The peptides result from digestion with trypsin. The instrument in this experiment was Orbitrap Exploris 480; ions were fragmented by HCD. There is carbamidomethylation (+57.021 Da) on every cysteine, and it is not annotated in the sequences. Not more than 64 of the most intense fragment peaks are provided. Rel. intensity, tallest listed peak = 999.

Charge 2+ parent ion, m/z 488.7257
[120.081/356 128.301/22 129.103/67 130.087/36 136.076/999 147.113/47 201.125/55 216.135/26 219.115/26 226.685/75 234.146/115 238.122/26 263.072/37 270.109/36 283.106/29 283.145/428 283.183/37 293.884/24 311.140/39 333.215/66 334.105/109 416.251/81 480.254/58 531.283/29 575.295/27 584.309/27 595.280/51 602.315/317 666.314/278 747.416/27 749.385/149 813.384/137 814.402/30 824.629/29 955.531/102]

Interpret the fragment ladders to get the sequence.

Precursor m/z 488.7257, charge 2+, neutral mass 975.437 Da.

In the y series, reading runs from the C-terminus and begins at water plus a proton (19.018):
y1 147.113: +128.095 = K
y2 234.146: +87.033 = S
y3 333.215: +99.069 = V
y4 480.254: +147.039 = M(+15.99)
y5 595.280: +115.026 = D
y6 666.314: +71.034 = A
y7 813.384: +147.070 = F
Step from the last y ion to MH+: 163.06 = Y

This spectrum was matched to YFADM[Oxidation]VSK, which has a computed mass of 975.437 Da.

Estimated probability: 99%
Peak labels:
147.113: y1 +K
234.146: y2 +S
333.215: y3 +V
480.254: y4 +M[Oxidation]
595.280: y5 +D
666.314: y6 +A
813.384: y7 +F
311.140: b2 +YF
129.103: y1-H2O
130.087: y1-NH3
216.135: y2-H2O
416.251: y4-CH4SO
531.283: y5-CH4SO
602.315: y6-CH4SO
749.385: y7-CH4SO
283.145: a2
219.115: int FA
263.072: int DM[Oxidation]
120.081: immonium F
136.076: immonium Y